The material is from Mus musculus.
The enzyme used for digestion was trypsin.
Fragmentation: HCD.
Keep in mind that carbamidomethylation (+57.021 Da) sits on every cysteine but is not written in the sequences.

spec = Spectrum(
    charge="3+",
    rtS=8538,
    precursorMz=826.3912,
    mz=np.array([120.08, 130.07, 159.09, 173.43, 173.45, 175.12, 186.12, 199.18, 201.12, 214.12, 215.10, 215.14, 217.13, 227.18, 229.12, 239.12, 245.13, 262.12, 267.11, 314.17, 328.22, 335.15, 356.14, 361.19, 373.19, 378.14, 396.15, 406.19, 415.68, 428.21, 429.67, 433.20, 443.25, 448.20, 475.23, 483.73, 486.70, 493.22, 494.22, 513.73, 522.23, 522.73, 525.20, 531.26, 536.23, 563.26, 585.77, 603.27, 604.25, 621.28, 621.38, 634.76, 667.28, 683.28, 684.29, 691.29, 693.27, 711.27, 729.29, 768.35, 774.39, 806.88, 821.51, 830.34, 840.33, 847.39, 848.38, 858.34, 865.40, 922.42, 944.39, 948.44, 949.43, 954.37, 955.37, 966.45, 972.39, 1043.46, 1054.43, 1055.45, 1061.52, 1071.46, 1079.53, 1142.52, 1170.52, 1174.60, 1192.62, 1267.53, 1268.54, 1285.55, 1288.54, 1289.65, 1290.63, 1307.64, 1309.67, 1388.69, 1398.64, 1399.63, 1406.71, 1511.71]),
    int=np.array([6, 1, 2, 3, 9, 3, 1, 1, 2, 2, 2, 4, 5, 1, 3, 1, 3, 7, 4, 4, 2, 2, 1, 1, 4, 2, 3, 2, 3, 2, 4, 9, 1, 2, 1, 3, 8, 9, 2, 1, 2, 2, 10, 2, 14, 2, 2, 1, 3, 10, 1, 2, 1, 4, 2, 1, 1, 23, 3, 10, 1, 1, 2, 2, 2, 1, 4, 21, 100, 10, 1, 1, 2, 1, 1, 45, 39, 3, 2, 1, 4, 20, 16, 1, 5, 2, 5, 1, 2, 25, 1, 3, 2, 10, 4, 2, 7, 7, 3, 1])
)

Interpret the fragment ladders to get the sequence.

The precursor ion at m/z 826.3912 carries charge 3+, so its neutral mass is 2476.152 Da.

Start at 19.018 (water plus a proton) and follow the y series from the C-terminus:
y1 175.12: +156.10 = R
y2 335.15: +160.03 = C(+57.02)
y3 406.19: +71.04 = A
y4 493.22: +87.03 = S
y5 621.28: +128.06 = Q
y6 768.35: +147.07 = F
y7 865.40: +97.05 = P
y8 966.45: +101.05 = T
y9 1079.53: +113.08 = L/I
y10 1192.62: +113.09 = L/I
y11 1307.64: +115.02 = D
y12 1406.71: +99.07 = V
What is left from the last y ion to MH+: 1070.45 = a gap, not read here

Reading the b ions from the N-terminus, with a proton (1.007) as the start:
b2 267.11: +266.10 = a mass that would fit E + H
b3 396.15: +129.04 = E
b4 525.20: +129.05 = E
b5 711.27: +186.07 = W
b6 858.34: +147.07 = F
b7 972.39: +114.05 = N
b8 1071.46: +99.07 = V
b9 1170.52: +99.06 = V
b10 1285.55: +115.03 = D
b11 1398.64: +113.09 = L/I
b12 1511.71: +113.07 = L/I

From these steps alone: <gap 266.10>EEWFNVVDLLTPFQSACR. I and L are not distinguished.

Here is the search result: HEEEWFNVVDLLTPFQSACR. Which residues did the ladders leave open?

266.10 = HE (calculated 266.102)
Peptide mass: 2476.148 Da (calculated).

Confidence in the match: secure
Fragment matches:
y1 +R: 175.12
y2 +C: 335.15
y3 +A: 406.19
y4 +S: 493.22
y5 +Q: 621.28
y6 +F: 768.35
y7 +P: 865.40
y7++: 433.20
y8 +T: 966.45
y8++: 483.73
y9 +L: 1079.53
y10 +L: 1192.62
y11 +D: 1307.64
y12 +V: 1406.71
b2 +HE: 267.11
b3 +E: 396.15
b4 +E: 525.20
b5 +W: 711.27
b5++: 356.14
b6 +F: 858.34
b6++: 429.67
b7 +N: 972.39
b7++: 486.70
b8 +V: 1071.46
b8++: 536.23
b9 +V: 1170.52
b9++: 585.77
b10 +D: 1285.55
b11 +L: 1398.64
b12 +L: 1511.71
b13++ +T: 806.88
y5-H2O: 603.27
y5-NH3: 604.25
y7-H2O: 847.39
y7-NH3: 848.38
y8-H2O: 948.44
y8-NH3: 949.43
y9-H2O: 1061.52
y9-H2O++: 531.26
y10-H2O: 1174.60
y11-H2O: 1289.65
b3-H2O: 378.14
b5-H2O: 693.27
b6-H2O: 840.33
b7-H2O: 954.37
b8-NH3: 1054.43
b10-H2O: 1267.53
b10-NH3++: 634.76
a2: 239.12
a5: 683.28
a6: 830.34
a7: 944.39
a8: 1043.46
internal NV-CO: 186.12
internal LL-CO: 199.18
internal DL-CO: 201.12
internal NV: 214.12
internal VD: 215.10
internal LT: 215.14
internal PF-CO: 217.13
internal LL: 227.18
internal DL: 229.12
internal PF: 245.13
internal FN: 262.12
internal VVD: 314.17
internal LLT: 328.22
internal FNV: 361.19
internal PFQ: 373.19
internal NVVD: 428.21
internal DLLT: 443.25
internal WFN: 448.20
internal PFQSAC: 691.29
imm F: 120.08
imm W: 159.09
b11 M+1: 1399.63